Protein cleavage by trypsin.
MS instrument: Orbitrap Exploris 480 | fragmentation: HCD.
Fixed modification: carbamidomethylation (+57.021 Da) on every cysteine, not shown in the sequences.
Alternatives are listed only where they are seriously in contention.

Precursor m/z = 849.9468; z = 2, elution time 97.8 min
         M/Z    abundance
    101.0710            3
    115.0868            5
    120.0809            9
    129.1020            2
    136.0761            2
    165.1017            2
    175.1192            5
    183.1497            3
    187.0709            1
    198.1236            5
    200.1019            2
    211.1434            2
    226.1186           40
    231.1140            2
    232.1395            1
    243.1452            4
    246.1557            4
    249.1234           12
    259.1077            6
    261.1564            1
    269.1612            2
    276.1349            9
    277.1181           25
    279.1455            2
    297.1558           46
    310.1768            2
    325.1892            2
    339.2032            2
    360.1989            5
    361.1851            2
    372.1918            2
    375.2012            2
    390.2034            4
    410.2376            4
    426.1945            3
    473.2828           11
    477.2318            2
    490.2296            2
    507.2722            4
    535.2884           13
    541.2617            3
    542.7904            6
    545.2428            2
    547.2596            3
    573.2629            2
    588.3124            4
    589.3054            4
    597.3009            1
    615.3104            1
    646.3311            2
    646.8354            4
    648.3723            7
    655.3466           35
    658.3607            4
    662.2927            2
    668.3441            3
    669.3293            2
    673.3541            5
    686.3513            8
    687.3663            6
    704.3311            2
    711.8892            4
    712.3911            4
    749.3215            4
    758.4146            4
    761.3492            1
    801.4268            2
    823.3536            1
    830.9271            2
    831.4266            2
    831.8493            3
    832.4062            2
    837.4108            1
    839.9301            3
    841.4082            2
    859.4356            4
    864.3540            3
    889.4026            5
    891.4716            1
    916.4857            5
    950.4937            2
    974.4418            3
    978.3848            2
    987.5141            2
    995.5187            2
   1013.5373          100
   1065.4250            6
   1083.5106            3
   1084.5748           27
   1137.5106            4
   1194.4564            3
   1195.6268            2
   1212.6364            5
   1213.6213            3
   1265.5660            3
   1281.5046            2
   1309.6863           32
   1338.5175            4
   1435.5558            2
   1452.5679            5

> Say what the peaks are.
- y1 +R, 175.1192
- y2 +G, 232.1395
- y4 +GA, 360.1989
- y5 +I, 473.2828
- y6 +D, 588.3124
- y8 +AV, 758.4146
- y10 +GT, 916.4857
- y11 +P, 1013.5373
- y11 2+, 507.2722
- y12 +A, 1084.5748
- y12 2+, 542.7904
- y13 +Q, 1212.6364
- y14 +P, 1309.6863
- y14 2+, 655.3466
- y15 2+ +L, 711.8892
- b2 +EF, 277.1181
- b3 +L, 390.2034
- b5 +PQ, 615.3104
- b6 +A, 686.3513
- y11-H2O, 995.5187
- y14-NH3 2+, 646.8354
- b2-H2O, 259.1077
- b3-H2O, 372.1918
- b5-H2O, 597.3009
- b6-H2O, 668.3441
- b6-NH3, 669.3293
- a2, 249.1234
- a6, 658.3607
- internal LP-CO, 183.1497
- internal PQ-CO, 198.1236
- internal QA, 200.1019
- internal LP, 211.1434
- internal PQ, 226.1186
- internal PQA, 297.1558
- internal LPQ, 339.2032
- internal LPQA, 410.2376
- internal PGTAVD, 541.2617
- Imm-Q, 101.0710
- Imm-F, 120.0809
- y15 2+ M+1, 712.3911

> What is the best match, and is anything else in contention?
{"EFLPQAPGTAVDIGAGR": "almost certain"}

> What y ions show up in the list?
y1, y2, y4, y5, y6, y8, y10, y11, y12, y13, y14 and y15.

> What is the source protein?
Putative methyltransferase (RL0814, Q7WYR7, Rhizobium johnstonii), residues 53 to 69.

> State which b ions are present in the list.
b2, b3, b5 and b6.